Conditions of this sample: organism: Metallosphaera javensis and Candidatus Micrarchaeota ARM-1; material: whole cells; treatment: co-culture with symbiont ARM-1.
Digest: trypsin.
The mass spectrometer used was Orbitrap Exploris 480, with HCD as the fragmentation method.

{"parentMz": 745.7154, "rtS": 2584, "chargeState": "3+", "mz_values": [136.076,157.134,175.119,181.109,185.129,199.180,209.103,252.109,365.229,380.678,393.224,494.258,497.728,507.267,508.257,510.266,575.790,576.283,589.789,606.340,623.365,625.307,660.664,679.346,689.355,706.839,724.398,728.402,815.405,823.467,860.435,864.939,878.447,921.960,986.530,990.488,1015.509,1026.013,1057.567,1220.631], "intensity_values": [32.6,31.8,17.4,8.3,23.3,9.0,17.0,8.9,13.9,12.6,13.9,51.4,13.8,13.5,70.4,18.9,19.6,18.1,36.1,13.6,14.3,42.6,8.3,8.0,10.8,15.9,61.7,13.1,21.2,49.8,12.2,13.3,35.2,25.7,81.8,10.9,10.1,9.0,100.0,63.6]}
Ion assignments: 175.12 [y1 +R]; 510.27 [y4 +FST]; 724.40 [y6 +TL]; 823.47 [y7 +V]; 986.53 [y8 +Y]; 1057.57 [y9 +A]; 1220.63 [y10 +Y]; 679.35 [y11++ +H]; 815.41 [y15++]; 864.94 [y16++ +V]; 921.96 [y17++ +N]; 990.49 [y18++ +H]; 660.66 [y18+++]; 1026.01 [y19++ +A]; 185.13 [b2 +AL]; 393.22 [b4 +AH]; 507.27 [b5 +N]; 606.34 [b6 +V]; 878.45 [b10]; 1015.51 [b11 +H]; 508.26 [b11++]; 589.79 [b12++ +Y]; 625.31 [b13++ +A]; 706.84 [b14++ +Y]; 860.44 [b10-H2O]; 157.13 [a2]; 365.23 [a4]; 181.11 [int. AH-CO]; 209.10 [int. AH]; 252.11 [int. HN]; 136.08 [imm. Y]
Candidates:
1. ALAHNVGGTGHYAYVTLFSTR | 99%
Modified residues: none
Theoretical neutral mass: 2234.1232 Da
Precursor mass error: +0.5 ppm
Cleavages seen: 13 of 20
Measured neutral mass: 2234.124 Da
Residues the ladder does not order: A1-L2, G7-G10, T16-L17, F18-T20